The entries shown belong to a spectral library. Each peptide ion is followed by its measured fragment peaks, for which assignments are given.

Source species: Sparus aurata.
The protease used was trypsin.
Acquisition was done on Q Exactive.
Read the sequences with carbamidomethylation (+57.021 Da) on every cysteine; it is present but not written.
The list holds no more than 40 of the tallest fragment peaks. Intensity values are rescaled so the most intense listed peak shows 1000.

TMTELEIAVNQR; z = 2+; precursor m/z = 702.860
829.450: 1000 [y(7)]
942.536: 995 [y(8)]
700.407: 906 [y(6)]
785.776: 833
101.071: 750 [immonium Q]
587.320: 711 [y(5)]
233.095: 646 [b(2)]
830.388: 644
417.220: 622 [y(3)]
1229.401: 607
129.102: 600
157.097: 573
110.071: 551
205.099: 521 [a(2)]
298.101: 521
753.155: 517
441.984: 500
135.257: 489
459.956: 484
178.783: 466
194.065: 465
573.674: 455
130.086: 452
133.884: 452
116.611: 412
ID confidence: high, 99%